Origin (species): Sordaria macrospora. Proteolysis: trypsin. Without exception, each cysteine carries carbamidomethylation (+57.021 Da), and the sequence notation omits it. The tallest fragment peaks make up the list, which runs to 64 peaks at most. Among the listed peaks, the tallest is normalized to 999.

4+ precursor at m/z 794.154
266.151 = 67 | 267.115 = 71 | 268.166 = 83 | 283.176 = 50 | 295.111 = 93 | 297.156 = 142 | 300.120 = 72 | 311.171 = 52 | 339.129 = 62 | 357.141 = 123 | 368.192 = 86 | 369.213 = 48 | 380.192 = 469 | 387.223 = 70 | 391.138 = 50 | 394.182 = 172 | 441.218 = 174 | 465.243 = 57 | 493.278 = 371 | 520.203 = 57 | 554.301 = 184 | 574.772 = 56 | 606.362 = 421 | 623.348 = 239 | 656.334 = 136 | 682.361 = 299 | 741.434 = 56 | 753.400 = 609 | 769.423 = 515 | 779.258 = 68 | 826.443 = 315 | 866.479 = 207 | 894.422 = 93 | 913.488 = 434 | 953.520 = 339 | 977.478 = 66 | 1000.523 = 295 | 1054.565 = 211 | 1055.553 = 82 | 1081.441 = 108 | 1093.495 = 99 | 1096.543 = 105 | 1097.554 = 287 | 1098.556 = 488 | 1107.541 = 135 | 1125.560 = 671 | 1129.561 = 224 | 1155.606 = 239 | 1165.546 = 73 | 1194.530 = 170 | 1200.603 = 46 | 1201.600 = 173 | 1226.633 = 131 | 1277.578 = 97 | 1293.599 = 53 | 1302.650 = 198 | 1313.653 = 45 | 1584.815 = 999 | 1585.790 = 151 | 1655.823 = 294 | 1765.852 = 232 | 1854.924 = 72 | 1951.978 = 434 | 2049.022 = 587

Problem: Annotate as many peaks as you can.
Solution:
- 441.22: y3
- 554.30: y4
- 682.36: y5
- 753.40: y6
- 866.48: y7
- 953.52: y8
- 1054.57: y9
- 1155.61: y10
- 1226.63: y11
- 1584.82: y15
- 1655.82: y16
- 1854.92: y18
- 1951.98: y19
- 2049.02: y20
- 380.19: b3
- 493.28: b4
- 606.36: b5
- 769.42: b6
- 826.44: b7
- 1125.56: b10
- 368.19: y6-H2O(2+)
- 1765.85: y17-H2O
- 1107.54: b10-H2O
- 1097.55: a10
- 266.15: internal PPA
- 297.16: internal PAQ
- 300.12: internal PSD
- 357.14: internal GPSD
- 465.24: internal PPAQA

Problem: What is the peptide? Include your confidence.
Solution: IEHILYGPSDPPAQAPSSSATTSLAQLEHR
Match confidence: 99%
Looks chimeric with: ATITAESPGAVVEWR/2 at m/z 793.91, with b4 387.22, y8 913.49, y9 1000.52, y10 1129.56, y11 1200.60